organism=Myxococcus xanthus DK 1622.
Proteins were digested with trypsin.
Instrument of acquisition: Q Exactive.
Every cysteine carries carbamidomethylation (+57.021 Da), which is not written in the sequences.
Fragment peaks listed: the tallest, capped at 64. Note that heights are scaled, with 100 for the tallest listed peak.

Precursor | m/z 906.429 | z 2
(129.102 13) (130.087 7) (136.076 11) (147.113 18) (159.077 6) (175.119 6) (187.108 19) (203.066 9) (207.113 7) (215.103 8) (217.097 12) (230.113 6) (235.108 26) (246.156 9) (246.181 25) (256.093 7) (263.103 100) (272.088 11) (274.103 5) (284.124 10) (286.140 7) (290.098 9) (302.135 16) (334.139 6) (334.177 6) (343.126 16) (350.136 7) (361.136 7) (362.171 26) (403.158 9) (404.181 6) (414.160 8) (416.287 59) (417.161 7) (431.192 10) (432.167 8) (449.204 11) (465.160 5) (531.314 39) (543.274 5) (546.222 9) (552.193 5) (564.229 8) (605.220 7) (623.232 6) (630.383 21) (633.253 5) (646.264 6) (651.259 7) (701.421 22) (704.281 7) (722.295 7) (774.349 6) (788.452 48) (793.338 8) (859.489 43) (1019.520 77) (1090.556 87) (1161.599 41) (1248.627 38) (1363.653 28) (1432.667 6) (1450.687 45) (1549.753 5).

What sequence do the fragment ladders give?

Converting the precursor at m/z 906.429 (2+) to neutral mass gives 1810.843 Da.

y ions in order from the C-terminus, measured from water plus a proton (19.018):
y1 147.113: +128.095 = K
y2 246.181: +99.068 = V
y4 416.287: +170.106 = a gap that may be A + V, or G + L/I (this step gives no order)
y5 531.314: +115.027 = D
y6 630.383: +99.069 = V
y7 701.421: +71.038 = A
y8 788.452: +87.031 = S
y9 859.489: +71.037 = A
y10 1019.520: +160.031 = C(+57.02)
y11 1090.556: +71.036 = A
y12 1161.599: +71.043 = A
y13 1248.627: +87.028 = S
y14 1363.653: +115.026 = D
y15 1450.687: +87.034 = S
y16 1549.753: +99.066 = V
Remainder from the last y ion to MH+: 262.10 = a gap that may be D + F, or M + M (this step gives no order)

b series read N-terminus first; origin at a proton (1.007):
b2 263.103: +262.096 = a gap that may be D + F, or M + M (this step gives no order)
b3 362.171: +99.068 = V
b4 449.204: +87.033 = S
b5 564.229: +115.025 = D
b6 651.259: +87.030 = S
b7 722.295: +71.036 = A
b8 793.338: +71.043 = A

Together the steps give <262.096>VSDSAACASAVD<170.106>VK, with each open stretch written as its mass.

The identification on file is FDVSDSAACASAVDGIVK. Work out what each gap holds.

262.096: FD, 262.095 by calculation
170.106: GI, 170.106 by calculation
Calculated mass 1810.841 Da; observed 1810.843 Da.

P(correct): 99%
Assigned peaks:
y1-H2O+ 129.102
y1-NH3+ 130.087
y1+ 147.113
int(SA) 159.077
int(VS) 187.108
int(SD) 203.066
int(DV) 215.103
int(SAA) 230.113
a2+ 235.108
y2+ 246.181
int(DSA-H2O) 256.093
b2+ 263.103
int(SDS-H2O) 272.088
int(DSA) 274.103
int(DVS-H2O) 284.124
int(AVD) 286.140
int(SDS) 290.098
int(DVS) 302.135
a3+ 334.177
int(SDSA) 361.136
b3+ 362.171
y4+ 416.287
int(DVSD) 417.161
b4-H2O+ 431.192
b4+ 449.204
y5+ 531.314
b5-H2O+ 546.222
b5+ 564.229
y6+ 630.383
b6-H2O+ 633.253
b6+ 651.259
y7+ 701.421
b7+ 722.295
y8+ 788.452
b8+ 793.338
y9+ 859.489
y10+ 1019.520
y11+ 1090.556
y12+ 1161.599
y13+ 1248.627
y14+ 1363.653
y15-H2O+ 1432.667
y15+ 1450.687
y16+ 1549.753